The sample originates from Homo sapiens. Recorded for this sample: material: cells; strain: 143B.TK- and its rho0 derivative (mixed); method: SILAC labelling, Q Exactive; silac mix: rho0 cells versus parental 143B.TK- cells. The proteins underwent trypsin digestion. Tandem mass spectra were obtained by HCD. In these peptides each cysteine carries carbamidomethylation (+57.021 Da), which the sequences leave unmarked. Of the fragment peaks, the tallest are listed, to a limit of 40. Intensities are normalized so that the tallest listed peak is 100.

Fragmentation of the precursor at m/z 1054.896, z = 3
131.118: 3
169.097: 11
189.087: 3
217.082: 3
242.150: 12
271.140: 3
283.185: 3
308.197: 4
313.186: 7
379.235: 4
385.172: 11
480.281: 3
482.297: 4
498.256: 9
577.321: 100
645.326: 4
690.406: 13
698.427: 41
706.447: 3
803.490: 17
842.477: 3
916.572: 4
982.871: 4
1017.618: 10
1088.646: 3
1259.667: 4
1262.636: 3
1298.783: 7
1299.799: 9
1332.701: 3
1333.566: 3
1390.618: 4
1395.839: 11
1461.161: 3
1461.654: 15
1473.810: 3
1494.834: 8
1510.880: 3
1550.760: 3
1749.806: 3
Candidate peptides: {"DTPALFNFTTQELSSNPPLATILIPPHAR at M+1": 0.85}
PTMs: none
Chemical formula: C144H225N37O43
Calculated monoisotopic mass: 3160.6557 Da
Intensity explained: 74%
Bond coverage: 13 of 28
From protein: Glycogen synthase kinase-3 beta (GSK3B, P49841)
Observed mass: 3161.666 Da (M+1 peak)
Fragment ions:
  169.10 PA internal
  189.09 a(2)
  217.08 b(2)
  308.20 PPL internal
  379.24 PPLA internal
  385.17 b(4)
  480.28 PPLAT internal
  498.26 b(5)
  577.32 y(5)
  645.33 b(6)
  690.41 y(6)
  698.43 y(13)^2
  803.49 y(7)
  842.48 y(16)^2
  916.57 y(8)
  1017.62 y(9)
  1088.65 y(10)
  1298.78 y(12)
  1332.70 y(24)^2
  1395.84 y(13)
  1749.81 b(16)-NH3